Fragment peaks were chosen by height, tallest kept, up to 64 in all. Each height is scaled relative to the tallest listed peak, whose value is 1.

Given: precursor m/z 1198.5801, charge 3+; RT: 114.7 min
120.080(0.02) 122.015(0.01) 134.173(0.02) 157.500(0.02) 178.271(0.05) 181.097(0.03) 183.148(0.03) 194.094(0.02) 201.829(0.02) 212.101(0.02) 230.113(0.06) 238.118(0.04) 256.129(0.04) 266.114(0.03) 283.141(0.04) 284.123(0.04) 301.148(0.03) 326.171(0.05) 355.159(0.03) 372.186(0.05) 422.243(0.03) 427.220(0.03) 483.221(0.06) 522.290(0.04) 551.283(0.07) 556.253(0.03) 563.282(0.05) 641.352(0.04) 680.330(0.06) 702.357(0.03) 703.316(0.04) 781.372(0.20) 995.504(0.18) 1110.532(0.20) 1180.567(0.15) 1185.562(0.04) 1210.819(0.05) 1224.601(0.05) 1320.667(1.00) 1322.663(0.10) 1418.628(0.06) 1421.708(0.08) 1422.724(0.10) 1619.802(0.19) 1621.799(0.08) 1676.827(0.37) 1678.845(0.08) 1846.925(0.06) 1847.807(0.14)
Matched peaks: y3 (422.243); y4 (551.283); y5 (680.330); y6 (781.372); y8 (995.504); y9 (1110.532); y11 (1320.667); y12 (1421.708); y14 (1619.802); y15 (1676.827); y17 (1846.925); b2 (230.113); b3 (301.148); b4 (372.186); y12-H2O^2+ (702.357); b2-H2O (212.101); b3-H2O (283.141); b3-NH3 (284.123); b4-NH3 (355.159); b5-NH3 (483.221); internal-GPT-H2O (238.118); internal-GPT (256.129); internal-PID (326.171); internal-TPID (427.220); internal-PIDTIT (641.352); imm. F (120.080); y12 13C (1422.724)
Suggested sequence: QTAAQFGDFHVM[+15.9949]VNNAGLGPTTPIDTITEEQFK 90%
Mods: oxidation on M12
Formula: C158H241N41O53S
Calculated mass: 3592.7144 Da
Mass error: +1.1 ppm
Share of listed intensity explained: 73%
Bond coverage: 14 of 32
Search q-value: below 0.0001
Protein match: Diacetyl reductase [(S)-acetoin forming] (butA, P66775)
Organism: Staphylococcus aureus

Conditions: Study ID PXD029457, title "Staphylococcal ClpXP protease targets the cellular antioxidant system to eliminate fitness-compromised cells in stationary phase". The sample originates from Staphylococcus aureus. The peptides come from proteins digested with trypsin. Measurements were performed with Orbitrap Fusion Lumos as the instrument.